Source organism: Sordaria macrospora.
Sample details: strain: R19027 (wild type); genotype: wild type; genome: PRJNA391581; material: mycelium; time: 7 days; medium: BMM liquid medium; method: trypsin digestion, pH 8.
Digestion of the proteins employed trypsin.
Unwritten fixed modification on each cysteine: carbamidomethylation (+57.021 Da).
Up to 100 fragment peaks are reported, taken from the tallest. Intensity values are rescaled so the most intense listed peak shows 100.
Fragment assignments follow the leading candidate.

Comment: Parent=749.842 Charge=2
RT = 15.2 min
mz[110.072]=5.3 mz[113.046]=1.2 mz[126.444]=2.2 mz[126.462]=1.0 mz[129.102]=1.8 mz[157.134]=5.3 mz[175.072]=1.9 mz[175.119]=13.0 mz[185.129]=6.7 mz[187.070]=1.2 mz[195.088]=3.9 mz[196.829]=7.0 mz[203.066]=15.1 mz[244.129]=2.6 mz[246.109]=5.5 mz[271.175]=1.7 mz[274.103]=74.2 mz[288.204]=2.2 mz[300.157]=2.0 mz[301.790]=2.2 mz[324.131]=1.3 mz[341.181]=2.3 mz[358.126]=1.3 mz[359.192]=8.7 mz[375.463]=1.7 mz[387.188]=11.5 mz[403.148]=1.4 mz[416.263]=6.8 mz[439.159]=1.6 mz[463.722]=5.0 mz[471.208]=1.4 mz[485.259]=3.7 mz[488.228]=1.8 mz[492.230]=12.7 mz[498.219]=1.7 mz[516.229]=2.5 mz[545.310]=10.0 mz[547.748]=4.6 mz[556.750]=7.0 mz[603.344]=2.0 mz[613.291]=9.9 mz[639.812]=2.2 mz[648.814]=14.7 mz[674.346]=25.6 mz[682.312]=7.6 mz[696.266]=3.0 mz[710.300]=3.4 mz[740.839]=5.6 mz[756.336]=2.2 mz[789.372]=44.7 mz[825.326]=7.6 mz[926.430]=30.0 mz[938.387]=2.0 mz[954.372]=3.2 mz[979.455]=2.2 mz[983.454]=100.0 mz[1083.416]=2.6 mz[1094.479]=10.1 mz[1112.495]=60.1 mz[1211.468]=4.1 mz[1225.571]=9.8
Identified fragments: 175.119: y(1) +R, 288.204: y(2) +I, 416.263: y(3) +Q, 545.310: y(4) +E, 674.346: y(5) +E, 789.372: y(6) +D, 926.430: y(7) +H, 463.722: y(7)²⁺, 983.454: y(8) +G, 492.230: y(8)²⁺, 1112.495: y(9) +E, 556.750: y(9)²⁺, 1225.571: y(10) +L, 613.291: y(10)²⁺, 648.814: y(11)²⁺ +A, 203.066: b(2) +SD, 274.103: b(3) +A, 387.188: b(4) +L, 516.229: b(5) +E, 710.300: b(7) +GH, 825.326: b(8) +D, 954.372: b(9) +E, 1083.416: b(10) +E, 1211.468: b(11) +Q, 271.175: y(2)-NH3, 1094.479: y(9)-H2O, 547.748: y(9)-H2O²⁺, 639.812: y(11)-H2O²⁺, 498.219: b(5)-H2O, 175.072: a(2), 246.109: a(3), 359.192: a(4), 682.312: a(7), 740.839: precursor-H2O²⁺, 157.134: int AL-CO, 185.129: int AL, 187.070: int DA, 195.088: int GH, 300.157: int DAL, 324.131: int EGH, 439.159: int EGHD, 110.072: imm H
ID: SDALEGHDEEQIR
Confidence in the match: near certain, 99%
Runners-up: -
Formula: C60H95N19O26; Matched intensity: 93%; Bond coverage: 11 of 12; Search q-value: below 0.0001; Protein: isopentenyl-diphosphate Delta-isomerase (SMACR_04800, A0A8S9A3L4); Position in protein: 29-41; Organism: Sordaria macrospora; Measured neutral mass: 1497.669 Da